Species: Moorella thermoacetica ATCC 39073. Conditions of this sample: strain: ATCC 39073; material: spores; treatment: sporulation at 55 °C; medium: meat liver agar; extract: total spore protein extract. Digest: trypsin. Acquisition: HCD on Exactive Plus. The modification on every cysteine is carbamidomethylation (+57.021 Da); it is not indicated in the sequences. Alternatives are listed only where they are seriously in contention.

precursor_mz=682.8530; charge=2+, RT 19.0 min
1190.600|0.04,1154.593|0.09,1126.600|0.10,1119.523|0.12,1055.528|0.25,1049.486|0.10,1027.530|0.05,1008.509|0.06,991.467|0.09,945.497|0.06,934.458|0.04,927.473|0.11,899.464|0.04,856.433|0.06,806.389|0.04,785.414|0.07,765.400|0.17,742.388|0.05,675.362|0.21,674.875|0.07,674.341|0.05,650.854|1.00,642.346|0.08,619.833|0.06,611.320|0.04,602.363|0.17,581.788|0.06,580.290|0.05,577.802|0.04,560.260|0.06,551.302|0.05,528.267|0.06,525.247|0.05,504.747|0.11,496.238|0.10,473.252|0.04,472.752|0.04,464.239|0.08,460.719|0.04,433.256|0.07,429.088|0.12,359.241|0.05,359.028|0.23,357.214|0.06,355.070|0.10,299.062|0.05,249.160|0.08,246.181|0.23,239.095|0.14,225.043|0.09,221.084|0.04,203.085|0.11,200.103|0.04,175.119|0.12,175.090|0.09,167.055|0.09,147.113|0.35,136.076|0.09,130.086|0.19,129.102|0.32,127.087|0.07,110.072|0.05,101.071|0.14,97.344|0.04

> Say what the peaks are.
101.071 imm(Q)
129.102 y1-H2O
130.086 y1-NH3
136.076 imm(Y)
147.113 y1
246.181 y2
249.160 a2
357.214 y3-NH3
433.256 b3
460.719 b7++
496.238 b8++
560.260 b9++
580.290 b4
650.854 prec-CH4SO++
674.341 prec-NH3++
742.388 b6-CH4SO
785.414 y7
806.389 b6
856.433 b7-CH4SO
927.473 b8-CH4SO
991.467 b8
1055.528 b9-CH4SO
1119.523 b9
1154.593 b10-CH4SO

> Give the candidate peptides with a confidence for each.
- LYRM[+15.9949]PENAQVK (99%)

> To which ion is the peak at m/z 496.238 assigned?
For m/z 496.238, the assignment is b8++: the first 8 residues (LYRMPENA), charge 2+.

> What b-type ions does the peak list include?
b3, b4, b6, b7, b8 and b9.

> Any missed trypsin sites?
The peptide has 1, after R3.

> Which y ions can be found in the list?
y1, y2 and y7.